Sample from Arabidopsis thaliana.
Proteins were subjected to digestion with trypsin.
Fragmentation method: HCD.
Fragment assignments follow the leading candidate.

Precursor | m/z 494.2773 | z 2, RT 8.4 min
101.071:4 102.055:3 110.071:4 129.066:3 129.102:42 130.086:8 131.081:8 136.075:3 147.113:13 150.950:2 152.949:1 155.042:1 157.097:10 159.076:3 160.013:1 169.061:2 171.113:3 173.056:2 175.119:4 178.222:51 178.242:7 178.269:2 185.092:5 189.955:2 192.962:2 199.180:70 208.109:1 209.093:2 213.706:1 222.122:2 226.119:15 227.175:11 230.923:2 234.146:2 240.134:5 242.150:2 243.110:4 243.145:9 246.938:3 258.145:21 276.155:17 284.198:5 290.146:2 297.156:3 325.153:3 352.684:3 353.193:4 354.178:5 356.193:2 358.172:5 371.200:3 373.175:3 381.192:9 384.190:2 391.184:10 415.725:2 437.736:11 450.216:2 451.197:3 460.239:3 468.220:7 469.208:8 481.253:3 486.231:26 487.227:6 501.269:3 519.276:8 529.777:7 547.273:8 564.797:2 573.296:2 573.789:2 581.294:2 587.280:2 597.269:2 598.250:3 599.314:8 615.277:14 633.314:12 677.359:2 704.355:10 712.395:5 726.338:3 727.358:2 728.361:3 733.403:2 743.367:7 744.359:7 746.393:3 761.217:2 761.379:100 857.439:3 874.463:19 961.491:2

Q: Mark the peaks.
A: [(147.113, "y(1)"), (276.155, "y(2)"), (391.184, "y(3)"), (519.276, "y(4)"), (633.314, "y(5)"), (704.355, "y(6)"), (352.684, "y(6)^2"), (761.379, "y(7)"), (381.192, "y(7)^2"), (874.463, "y(8)"), (437.736, "y(8)^2"), (227.175, "b(2)"), (284.198, "b(3)"), (712.395, "b(7)"), (129.102, "y(1)-H2O"), (130.086, "y(1)-NH3"), (258.145, "y(2)-H2O"), (373.175, "y(3)-H2O"), (501.269, "y(4)-H2O"), (743.367, "y(7)-H2O"), (744.359, "y(7)-NH3"), (857.439, "y(8)-NH3"), (199.180, "a(2)"), (101.071, "internal-GA-CO"), (129.066, "internal-GA"), (171.113, "internal-LG"), (242.150, "internal-LGA"), (243.110, "internal-GAN"), (243.145, "internal-NK"), (356.193, "internal-LGAN"), (358.172, "internal-NKD"), (102.055, "immonium E")]

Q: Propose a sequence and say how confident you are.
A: {"LLGANKDEK": "99%"}